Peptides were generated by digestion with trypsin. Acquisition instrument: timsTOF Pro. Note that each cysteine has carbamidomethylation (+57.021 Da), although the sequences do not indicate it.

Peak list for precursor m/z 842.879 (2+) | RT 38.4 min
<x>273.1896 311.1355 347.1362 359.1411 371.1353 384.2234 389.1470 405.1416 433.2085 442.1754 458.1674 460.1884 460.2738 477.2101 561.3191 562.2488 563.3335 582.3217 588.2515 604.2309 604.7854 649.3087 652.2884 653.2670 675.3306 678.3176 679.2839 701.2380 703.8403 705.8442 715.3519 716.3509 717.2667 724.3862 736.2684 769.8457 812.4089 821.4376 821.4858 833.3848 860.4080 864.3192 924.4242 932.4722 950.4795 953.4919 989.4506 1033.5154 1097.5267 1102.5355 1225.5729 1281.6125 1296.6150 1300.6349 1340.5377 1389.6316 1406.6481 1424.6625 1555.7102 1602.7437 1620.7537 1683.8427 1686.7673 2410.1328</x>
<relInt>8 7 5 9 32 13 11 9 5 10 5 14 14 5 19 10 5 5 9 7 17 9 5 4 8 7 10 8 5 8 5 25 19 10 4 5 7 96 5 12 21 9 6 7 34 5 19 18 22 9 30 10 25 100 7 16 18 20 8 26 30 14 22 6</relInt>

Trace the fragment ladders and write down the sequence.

Given a precursor m/z of 842.879 and a charge of 2+, the neutral mass equals 1683.743 Da.

Take water plus a proton (19.018) as the start and read the y series from the C-terminus:
y 460.2738: +441.2560 = a gap, not read here
y 561.3191: +101.0453 = T
y 724.3862: +163.0671 = Y
y 821.4376: +97.0514 = P
y 950.4795: +129.0419 = E
y 1097.5267: +147.0472 = M(+15.99)
y 1225.5729: +128.0462 = Q
y 1296.6150: +71.0421 = A
y 1424.6625: +128.0475 = Q
y 1555.7102: +131.0477 = M
Intact peptide (MH+) less the final y ion: 129.04 = E

Series: b; read from: N-terminus; start: a proton (1.007):
b 389.1470: +388.1397 = a gap, not read here
b 460.1884: +71.0414 = A
b 588.2515: +128.0631 = Q
b 864.3192: +276.0677 = tentatively E + M(+15.99), order unknown

What the steps support is EMQAQM(+15.99)EPYT[gap 441.2560]; they leave the rest open.

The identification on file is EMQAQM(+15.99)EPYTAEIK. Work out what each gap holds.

441.2560 Da is AEIK, whose residues add up to 441.259.
Total: 1683.748 Da calculated, 1683.743 Da from the precursor.

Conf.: almost certain
Peaks accounted for: y4 = 460.2738, y5 = 561.3191, y6 = 724.3862, y7 = 821.4376, y8 = 950.4795, y9 = 1097.5267, y10 = 1225.5729, y11 = 1296.6150, y12 = 1424.6625, y13 = 1555.7102, b3 = 389.1470, b4 = 460.1884, b5 = 588.2515, b7 = 864.3192, y8-H2O = 932.4722, y9-CH4SO = 1033.5154, y10-NH3(2+) = 604.7854, y12-H2O = 1406.6481, y12-H2O(2+) = 703.8403, y13-NH3(2+) = 769.8457, b3-H2O = 371.1353, b4-H2O = 442.1754, b6-H2O = 717.2667, AQM(+15.99) internal = 347.1362, QM(+15.99)E internal = 405.1416, PYTA internal = 433.2085, PYTAE internal = 562.2488, PYTAEI internal = 675.3306